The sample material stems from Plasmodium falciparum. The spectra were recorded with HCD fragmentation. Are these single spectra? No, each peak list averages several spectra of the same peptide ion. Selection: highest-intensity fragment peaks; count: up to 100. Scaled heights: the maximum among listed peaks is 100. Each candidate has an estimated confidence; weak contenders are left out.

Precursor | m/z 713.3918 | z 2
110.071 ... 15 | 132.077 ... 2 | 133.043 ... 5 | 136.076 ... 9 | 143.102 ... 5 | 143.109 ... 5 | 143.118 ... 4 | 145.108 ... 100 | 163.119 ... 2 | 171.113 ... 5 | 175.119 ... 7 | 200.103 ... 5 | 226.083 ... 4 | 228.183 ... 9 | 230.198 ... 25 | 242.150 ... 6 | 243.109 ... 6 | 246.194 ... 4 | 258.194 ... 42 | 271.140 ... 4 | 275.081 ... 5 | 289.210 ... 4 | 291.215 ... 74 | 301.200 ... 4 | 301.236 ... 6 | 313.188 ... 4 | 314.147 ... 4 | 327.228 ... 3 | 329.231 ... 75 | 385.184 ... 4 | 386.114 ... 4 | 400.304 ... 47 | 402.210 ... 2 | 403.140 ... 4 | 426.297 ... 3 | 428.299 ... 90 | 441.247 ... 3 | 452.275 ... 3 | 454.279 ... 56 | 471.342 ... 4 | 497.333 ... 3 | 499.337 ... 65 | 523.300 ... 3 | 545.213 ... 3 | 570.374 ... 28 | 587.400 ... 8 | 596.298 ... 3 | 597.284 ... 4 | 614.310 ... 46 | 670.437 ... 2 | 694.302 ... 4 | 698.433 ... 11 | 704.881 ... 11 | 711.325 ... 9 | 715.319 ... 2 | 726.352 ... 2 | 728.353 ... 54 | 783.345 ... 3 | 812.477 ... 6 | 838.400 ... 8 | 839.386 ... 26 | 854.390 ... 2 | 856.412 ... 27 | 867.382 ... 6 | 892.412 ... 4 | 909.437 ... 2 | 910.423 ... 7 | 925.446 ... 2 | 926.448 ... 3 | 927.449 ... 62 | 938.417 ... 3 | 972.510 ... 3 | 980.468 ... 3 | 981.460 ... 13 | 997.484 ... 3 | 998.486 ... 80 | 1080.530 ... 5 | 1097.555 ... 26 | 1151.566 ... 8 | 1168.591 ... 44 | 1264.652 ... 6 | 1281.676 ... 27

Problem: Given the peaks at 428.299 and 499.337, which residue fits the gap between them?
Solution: Gap of 71.038 observed, consistent with residue mass 71.037 for alanine (A).

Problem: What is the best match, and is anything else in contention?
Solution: [iTRAQ4plex]-IAVAAQNC[Carbamidomethyl]YK[iTRAQ4plex] (prob. 0.99)

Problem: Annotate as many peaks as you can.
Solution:
ion	m/z
imm. C(cam)	133.043
imm. Y	136.076
internal AV-CO	143.118
whole tag	145.108
internal AV	171.113
internal AQ	200.103
a1	230.198
internal AVA	242.150
internal QN	243.109
b1	258.194
internal AAQ	271.140
internal NC[Carbamidomethyl]	275.081
y1	291.215
a2	301.236
internal AVAA	313.188
internal AQN	314.147
b2	329.231
internal AAQN	385.184
a3	400.304
internal QNC[Carbamidomethyl]	403.140
b3	428.299
y2	454.279
a4	471.342
b4	499.337
b5	570.374
y3-H2O	596.298
y3-NH3	597.284
y3	614.310
a6	670.437
b6	698.433
precursor-NH3++	704.881
y4-NH3	711.325
y4	728.353
b7	812.477
y5-NH3	839.386
y5	856.412
y6-NH3	910.423
y6	927.449
b8	972.510
y7-NH3	981.460
y7	998.486
y8-NH3	1080.530
y8	1097.555
y9-NH3	1151.566
y9	1168.591